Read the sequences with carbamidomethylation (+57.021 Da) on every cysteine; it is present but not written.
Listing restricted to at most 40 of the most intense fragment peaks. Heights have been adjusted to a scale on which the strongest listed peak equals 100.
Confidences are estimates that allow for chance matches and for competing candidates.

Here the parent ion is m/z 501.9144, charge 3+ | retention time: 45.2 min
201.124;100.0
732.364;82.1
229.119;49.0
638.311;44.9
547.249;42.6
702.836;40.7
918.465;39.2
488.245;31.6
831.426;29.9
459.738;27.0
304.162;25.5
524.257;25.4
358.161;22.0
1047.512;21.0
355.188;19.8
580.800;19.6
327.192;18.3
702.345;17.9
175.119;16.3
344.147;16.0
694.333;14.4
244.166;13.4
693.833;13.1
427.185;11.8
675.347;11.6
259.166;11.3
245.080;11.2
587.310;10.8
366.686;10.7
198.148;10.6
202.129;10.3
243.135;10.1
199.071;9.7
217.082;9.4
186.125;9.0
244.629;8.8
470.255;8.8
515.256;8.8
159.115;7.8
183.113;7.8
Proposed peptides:
1. VEDLESVGKGGEER, secure, 99%
From protein: Isoform 2 of Dermcidin (DCD, P81605-2)
Protein positions: 88-101
Precursor neutral mass: 1502.721 Da
Cleavage: one end was not made by the enzyme
Annotated peaks: 175.12 -> y1, 304.16 -> y2, 547.25 -> y5, 675.35 -> y6, 732.36 -> y7, 366.69 -> y7++, 831.43 -> y8, 918.47 -> y9, 459.74 -> y9++, 1047.51 -> y10, 524.26 -> y10++, 580.80 -> y11++, 638.31 -> y12++, 702.84 -> y13++, 229.12 -> b2, 344.15 -> b3, 515.26 -> y10-H2O++, 693.83 -> y13-H2O++, 201.12 -> a2, 186.13 -> internal-GK, 199.07 -> internal-ES-H2O, 217.08 -> internal-ES, 243.14 -> internal-LE, 245.08 -> internal-ED, 358.16 -> internal-EDL, 202.13 -> a2 M+1, 694.33 -> y13-H2O++ M+1

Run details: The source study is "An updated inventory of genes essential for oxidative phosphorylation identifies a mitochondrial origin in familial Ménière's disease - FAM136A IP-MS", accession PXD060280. The sample originates from Homo sapiens. The protease here was trypsin. These are HCD spectra acquired on Orbitrap Exploris 480.